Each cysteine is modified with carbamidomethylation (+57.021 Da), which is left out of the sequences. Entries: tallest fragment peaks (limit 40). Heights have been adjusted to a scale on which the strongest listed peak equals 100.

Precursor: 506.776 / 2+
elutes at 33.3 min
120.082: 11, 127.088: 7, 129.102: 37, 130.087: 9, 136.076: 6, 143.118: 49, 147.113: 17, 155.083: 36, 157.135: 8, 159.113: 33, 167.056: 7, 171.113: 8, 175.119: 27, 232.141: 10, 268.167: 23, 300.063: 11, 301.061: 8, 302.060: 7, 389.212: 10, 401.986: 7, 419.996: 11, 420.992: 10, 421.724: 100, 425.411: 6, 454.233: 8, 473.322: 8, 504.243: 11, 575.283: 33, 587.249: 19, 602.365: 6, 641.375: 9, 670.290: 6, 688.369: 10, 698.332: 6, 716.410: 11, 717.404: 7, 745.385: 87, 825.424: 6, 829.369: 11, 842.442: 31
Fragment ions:
  147.113 y1
  389.212 y3
  504.243 y4
  575.283 y5
  688.369 y6
  745.385 y7
  842.442 y8
  421.724 y8 2+
  171.113 b2
  268.167 b3
  129.102 y1-H2O
  130.087 y1-NH3
  825.424 y8-NH3
  143.118 a2
  127.088 int. PG-CO
  155.083 int. PG
  454.233 int. PGLAD
Likeliest peptide: GLPGLADNQK, 99%
Elemental formula: C43H73N13O15; Monoisotopic mass: 1011.5349 Da; Explained intensity: 66%; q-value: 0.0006; Source protein: Cold-shock family protein (BruAb1_1506, Q57C00); Organism: Brucella abortus; Precursor neutral mass: 1011.537 Da; Peptide ends: one end was not made by the enzyme; Order taken from the database: G1-L2, N8-Q9

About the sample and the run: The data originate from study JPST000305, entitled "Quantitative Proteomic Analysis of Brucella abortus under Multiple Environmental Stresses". This one is from Brucella abortus. The sample: strain: 104-M; material: cells. Enzymatic digestion was performed using trypsin. The measurements were made on Q Exactive.